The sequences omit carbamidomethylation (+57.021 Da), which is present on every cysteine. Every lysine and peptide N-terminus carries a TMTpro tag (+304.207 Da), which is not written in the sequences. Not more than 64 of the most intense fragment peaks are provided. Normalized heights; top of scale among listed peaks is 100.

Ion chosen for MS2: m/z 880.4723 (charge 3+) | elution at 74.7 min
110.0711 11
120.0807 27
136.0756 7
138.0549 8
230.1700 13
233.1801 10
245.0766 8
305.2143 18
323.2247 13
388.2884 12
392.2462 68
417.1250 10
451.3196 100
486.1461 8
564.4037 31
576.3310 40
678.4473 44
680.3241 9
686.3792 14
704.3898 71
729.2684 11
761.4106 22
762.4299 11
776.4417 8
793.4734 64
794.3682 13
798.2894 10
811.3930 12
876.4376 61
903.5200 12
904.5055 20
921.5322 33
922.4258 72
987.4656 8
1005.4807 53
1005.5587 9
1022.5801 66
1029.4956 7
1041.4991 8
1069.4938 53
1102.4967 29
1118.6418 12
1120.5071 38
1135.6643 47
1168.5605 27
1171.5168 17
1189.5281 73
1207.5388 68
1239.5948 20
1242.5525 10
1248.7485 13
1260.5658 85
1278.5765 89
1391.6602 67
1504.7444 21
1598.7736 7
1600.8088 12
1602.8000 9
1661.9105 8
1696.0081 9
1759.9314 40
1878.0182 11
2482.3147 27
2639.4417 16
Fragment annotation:
m/z 451.3196: y1
m/z 564.4037: y2
m/z 678.4473: y3
m/z 793.4734: y4
m/z 921.5322: y5
m/z 1022.5801: y6
m/z 1135.6643: y7
m/z 1248.7485: y8
m/z 392.2462: b1
m/z 576.3310: b3
m/z 704.3898: b4
m/z 761.4106: b5
m/z 876.4376: b6
m/z 1005.4807: b7
m/z 1120.5071: b8
m/z 1207.5388: b9
m/z 1278.5765: b10
m/z 1391.6602: b11
m/z 1504.7444: b12
m/z 776.4417: y4-NH3
m/z 903.5200: y5-H2O
m/z 904.5055: y5-NH3
m/z 1005.5587: y6-NH3
m/z 1118.6418: y7-NH3
m/z 686.3792: b4-H2O
m/z 987.4656: b7-H2O
m/z 1102.4967: b8-H2O
m/z 1189.5281: b9-H2O
m/z 1260.5658: b10-H2O
m/z 1600.8088: b13-NH3
m/z 245.0766: internal DE
m/z 417.1250: internal GDED
m/z 305.2143: intact tag
Best match: SPSQGDEDSALILTQDNLK (99%)
Modified residues: only the fixed ones
Chemical formula: C100[13C]14H189N25[15N]4O41
Precursor mass error: +0.1 ppm
Explained intensity: 72%
Bonds covered: 17 of 18
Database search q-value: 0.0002
Taxon: Rattus norvegicus

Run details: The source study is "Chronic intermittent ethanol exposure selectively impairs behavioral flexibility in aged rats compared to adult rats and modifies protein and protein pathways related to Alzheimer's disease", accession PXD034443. The biological source of the sample is Rattus norvegicus. The sample: material: hippocampus; time: aged (70 weeks old at start); tmt mix: ethanol gavage and water gavage rats; fraction: 17. Cleaved with trypsin. MS instrument: Q Exactive HF.